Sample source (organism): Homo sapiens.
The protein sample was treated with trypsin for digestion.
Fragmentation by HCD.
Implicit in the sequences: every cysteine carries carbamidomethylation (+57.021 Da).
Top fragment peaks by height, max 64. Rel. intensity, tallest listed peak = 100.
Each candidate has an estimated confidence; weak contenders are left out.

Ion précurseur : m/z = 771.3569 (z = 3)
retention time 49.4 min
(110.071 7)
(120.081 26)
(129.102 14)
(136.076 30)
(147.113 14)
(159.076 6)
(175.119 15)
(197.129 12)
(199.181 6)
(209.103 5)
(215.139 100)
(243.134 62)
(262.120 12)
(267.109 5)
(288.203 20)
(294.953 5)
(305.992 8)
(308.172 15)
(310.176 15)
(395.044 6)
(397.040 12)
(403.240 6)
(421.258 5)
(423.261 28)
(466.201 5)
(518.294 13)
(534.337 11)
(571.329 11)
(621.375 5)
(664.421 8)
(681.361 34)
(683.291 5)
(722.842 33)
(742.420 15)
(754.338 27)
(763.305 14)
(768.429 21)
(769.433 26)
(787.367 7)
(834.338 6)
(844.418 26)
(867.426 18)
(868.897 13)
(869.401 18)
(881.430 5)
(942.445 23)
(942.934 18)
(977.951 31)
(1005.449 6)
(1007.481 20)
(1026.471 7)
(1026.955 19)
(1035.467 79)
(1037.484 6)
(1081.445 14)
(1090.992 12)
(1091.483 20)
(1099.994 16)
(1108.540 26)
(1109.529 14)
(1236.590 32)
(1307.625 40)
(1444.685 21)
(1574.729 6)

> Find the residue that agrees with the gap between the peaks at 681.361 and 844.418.
Gap 163.057: tyrosine (Y), residue mass 163.063.

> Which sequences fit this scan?
LEN[+0.9840]AFYEHAQTYYYTEIR - very high

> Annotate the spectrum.
imm H = 110.071 | imm F = 120.081 | imm Y = 136.076 | y1+ = 175.119 | int. HA = 209.103 | a2+ = 215.139 | b2+ = 243.134 | int. EH = 267.109 | y2+ = 288.203 | int. EHAQ = 466.201 | y4+ = 518.294 | y5+ = 681.361 | y11++ = 722.842 | y12++ = 787.367 | y6+ = 844.418 | y13++ = 868.897 | y13++ 13C = 869.401 | y14++ = 942.445 | y15++ = 977.951 | y7+ = 1007.481 | y16-H2O++ = 1026.471 | y16-NH3++ = 1026.955 | y16++ = 1035.467 | y17-H2O++ = 1090.992 | y17++ = 1099.994 | y8+ = 1108.540 | y9+ = 1236.590 | y10+ = 1307.625 | y11+ = 1444.685

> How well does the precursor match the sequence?
Expected m/z 771.3551; deviation +2.4 ppm.

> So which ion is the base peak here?
The m/z 215.139 peak is a2+, meaning the first 2 residues (LE), charge 1+, minus CO.

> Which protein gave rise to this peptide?
Trafficking protein particle complex subunit 11 (TRAPPC11, Q7Z392), residues 188 to 205.